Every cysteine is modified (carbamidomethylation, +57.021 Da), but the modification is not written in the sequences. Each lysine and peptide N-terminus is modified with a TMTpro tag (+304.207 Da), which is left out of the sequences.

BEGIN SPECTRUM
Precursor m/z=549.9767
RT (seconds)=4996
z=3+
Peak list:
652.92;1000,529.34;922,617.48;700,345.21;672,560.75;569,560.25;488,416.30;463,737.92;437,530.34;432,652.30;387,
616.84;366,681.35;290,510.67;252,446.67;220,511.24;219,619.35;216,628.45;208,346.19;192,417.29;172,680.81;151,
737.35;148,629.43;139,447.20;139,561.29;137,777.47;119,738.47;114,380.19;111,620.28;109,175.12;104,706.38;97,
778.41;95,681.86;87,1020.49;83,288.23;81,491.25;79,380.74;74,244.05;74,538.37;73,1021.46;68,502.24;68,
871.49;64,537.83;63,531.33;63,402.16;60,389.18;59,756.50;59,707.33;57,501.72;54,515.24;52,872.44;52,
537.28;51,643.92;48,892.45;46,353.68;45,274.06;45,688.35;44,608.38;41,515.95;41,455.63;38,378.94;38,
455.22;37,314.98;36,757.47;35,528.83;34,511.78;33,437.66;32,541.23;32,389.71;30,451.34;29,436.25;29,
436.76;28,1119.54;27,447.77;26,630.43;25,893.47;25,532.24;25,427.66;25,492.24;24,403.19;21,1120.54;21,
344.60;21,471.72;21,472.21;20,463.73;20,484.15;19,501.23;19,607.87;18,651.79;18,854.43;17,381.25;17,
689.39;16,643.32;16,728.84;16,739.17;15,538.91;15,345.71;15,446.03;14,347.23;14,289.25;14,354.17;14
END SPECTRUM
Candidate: WGASADQVIAGLR (prob. 0.99)
Modifications: only the fixed ones
Elemental formula: C67[13C]7H119N19[15N]2O21
Calculated mass: 1646.9065 Da
Cleavages seen: 11 of 12
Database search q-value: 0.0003
Source protein: Acylhydrolase (KY5_6656c, A0A291QJN2)
Organism: Streptomyces formicae
Precursor neutral mass: 1646.908 Da
Order taken from the database: G2-A3
Fragment matches:
175.12  y1
288.23  y2
345.21  y3
378.94  y7++
416.30  y4
417.29  y4 M+1
436.25  y8++
446.67  b6++
471.72  y9++
491.25  b1
492.24  b1 M+1
510.67  b7++
515.24  y10++
529.34  y5
530.34  y5 M+1
560.75  b8++
616.84  b9++
619.35  b3
620.28  b3 M+1
628.45  y6
652.30  b10++
681.35  b11++
688.35  b4-H2O
689.39  b4-H2O M+1
706.38  b4
707.33  b4 M+1
737.35  b12++
756.50  y7
757.47  y7 M+1
777.47  b5
871.49  y8
892.45  b6
893.47  b6 M+1
1020.49  b7
1021.46  b7 M+1
1119.54  b8
1120.54  b8 M+1

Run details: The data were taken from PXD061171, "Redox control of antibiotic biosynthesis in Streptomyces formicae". Taxon: Streptomyces formicae. The sample: material: whole-cell biomass; medium: SFM agar; time: 5 days growth. The sample was digested using trypsin. Fragmentation: CID; instrument: Orbitrap Eclipse. Fragment masses are of low resolution, good to about 0.5 m/z.